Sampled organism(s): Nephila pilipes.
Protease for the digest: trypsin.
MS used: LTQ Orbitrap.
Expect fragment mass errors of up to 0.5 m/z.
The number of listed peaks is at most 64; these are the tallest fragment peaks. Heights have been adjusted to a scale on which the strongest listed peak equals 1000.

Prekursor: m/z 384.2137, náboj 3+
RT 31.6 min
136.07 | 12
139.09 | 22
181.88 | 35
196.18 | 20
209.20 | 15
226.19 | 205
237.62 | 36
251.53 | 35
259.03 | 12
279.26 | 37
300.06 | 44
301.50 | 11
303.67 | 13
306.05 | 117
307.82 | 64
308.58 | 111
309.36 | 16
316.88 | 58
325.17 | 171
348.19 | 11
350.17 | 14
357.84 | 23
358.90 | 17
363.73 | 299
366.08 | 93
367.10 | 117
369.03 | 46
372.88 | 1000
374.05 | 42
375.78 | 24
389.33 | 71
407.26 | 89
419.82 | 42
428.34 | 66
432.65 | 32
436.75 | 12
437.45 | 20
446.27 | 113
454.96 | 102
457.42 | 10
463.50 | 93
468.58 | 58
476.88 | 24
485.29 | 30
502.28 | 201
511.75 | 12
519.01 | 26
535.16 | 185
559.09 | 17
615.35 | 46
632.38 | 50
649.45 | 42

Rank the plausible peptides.
QYVQPQFIK (probable)

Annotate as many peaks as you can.
b6(2+) at 372.88; b6-H2O(2+) at 363.73; y4 at 535.16; b7(2+) at 446.27; b5(2+) at 308.58; y3 at 407.26; y3-H2O at 389.33; y5(2+) at 316.88; y5 at 632.38

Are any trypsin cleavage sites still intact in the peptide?
No missed sites.

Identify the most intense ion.
m/z 372.88, ion b6(2+), the first 6 residues (QYVQPQ), charge 2+.

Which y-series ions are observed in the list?
y3, y4 and y5.